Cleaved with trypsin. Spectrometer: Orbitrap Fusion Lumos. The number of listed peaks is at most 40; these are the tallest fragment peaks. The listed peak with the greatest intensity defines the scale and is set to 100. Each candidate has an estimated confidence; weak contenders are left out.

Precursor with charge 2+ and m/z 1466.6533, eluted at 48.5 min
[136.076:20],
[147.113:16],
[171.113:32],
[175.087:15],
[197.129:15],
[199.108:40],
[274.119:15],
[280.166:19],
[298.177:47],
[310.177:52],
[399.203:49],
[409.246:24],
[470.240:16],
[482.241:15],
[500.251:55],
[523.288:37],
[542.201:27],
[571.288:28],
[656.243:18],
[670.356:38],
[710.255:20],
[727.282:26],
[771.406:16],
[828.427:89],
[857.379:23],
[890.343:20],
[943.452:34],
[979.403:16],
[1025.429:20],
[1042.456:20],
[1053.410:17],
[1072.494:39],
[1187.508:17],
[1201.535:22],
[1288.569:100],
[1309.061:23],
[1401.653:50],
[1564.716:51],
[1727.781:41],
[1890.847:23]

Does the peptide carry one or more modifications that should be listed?
Yes; oxidation on W4.

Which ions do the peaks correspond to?
136.076: Y immonium | 147.113: y1 | 171.113: a2 | 197.129: internal-PV | 199.108: b2 | 274.119: internal-W[Oxidation]A | 280.166: b3-H2O | 298.177: b3 | 310.177: y2 | 399.203: internal-PVW[Oxidation] | 409.246: y3 | 470.240: internal-PVW[Oxidation]A | 482.241: b4-H2O | 500.251: b4 | 523.288: y4 | 571.288: b5 | 670.356: y5 | 771.406: y6 | 828.427: y7 | 857.379: b8 | 943.452: y8 | 1025.429: b10-NH3 | 1042.456: b10 | 1072.494: y9 | 1187.508: b11-H2O | 1201.535: y10 | 1288.569: y11 | 1309.061: y22-H2O²⁺ | 1401.653: y12 | 1564.716: y13 | 1727.781: y14 | 1890.847: y15

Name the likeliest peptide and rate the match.
TPVW[Oxidation]AGNDNAYYYLSEEDGTFNVYK
Confidence: highly likely, 90%

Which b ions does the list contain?
b2, b3, b4, b5, b8 and b10.